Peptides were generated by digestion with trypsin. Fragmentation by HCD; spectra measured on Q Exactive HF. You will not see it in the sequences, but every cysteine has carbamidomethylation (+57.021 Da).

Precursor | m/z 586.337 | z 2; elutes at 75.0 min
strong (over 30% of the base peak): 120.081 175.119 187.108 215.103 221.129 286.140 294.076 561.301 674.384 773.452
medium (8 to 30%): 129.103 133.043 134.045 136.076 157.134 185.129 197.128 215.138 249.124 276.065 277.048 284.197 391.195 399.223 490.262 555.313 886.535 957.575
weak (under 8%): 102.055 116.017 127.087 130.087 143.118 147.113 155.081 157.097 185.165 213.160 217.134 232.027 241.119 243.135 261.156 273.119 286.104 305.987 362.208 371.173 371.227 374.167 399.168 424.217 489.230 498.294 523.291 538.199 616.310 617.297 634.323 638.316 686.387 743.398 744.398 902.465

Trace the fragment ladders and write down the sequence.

Charge 2+ and m/z 586.337 put the neutral mass of the precursor at 1170.659 Da.

Start at 19.018 (water plus a proton) and follow the y series from the C-terminus:
y1 175.119: +156.101 = R
y3 391.195: +216.076 = a gap, perhaps D + T, or E + S
y4 490.262: +99.067 = V
y5 561.301: +71.039 = A
y6 674.384: +113.083 = L/I
y7 773.452: +99.068 = V
y8 886.535: +113.083 = L/I
y9 957.575: +71.040 = A
MH+ minus the last y ion: 214.09 = a gap, perhaps D + V

b ladder from the N-terminus, baseline proton = 1.007:
b2 215.103: +214.096 = a gap, perhaps D + V
b3 286.140: +71.037 = A
b4 399.223: +113.083 = L/I
b5 498.294: +99.071 = V

These singly charged ions give only part of the sequence: <214.096>ALVLAV<216.076>R. I and L are not distinguished.

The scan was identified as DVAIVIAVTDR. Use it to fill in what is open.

214.096: DV, 214.095 by calculation
216.076: TD, 216.075 by calculation
Its calculated mass is 1170.661 Da, and the precursor gives 1170.659.

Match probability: 99%
Peak assignments:
157.134	int(AI-CO)
175.119	y1+
185.129	int(AI)
185.165	int(IV-CO)
187.108	a2+
213.160	int(IV)
215.103	b2+
273.119	y2-NH3+
284.197	int(VAI)
286.140	b3+
371.227	a4+
374.167	y3-NH3+
391.195	y3+
399.223	b4+
490.262	y4+
498.294	b5+
561.301	y5+
674.384	y6+
773.452	y7+
886.535	y8+
957.575	y9+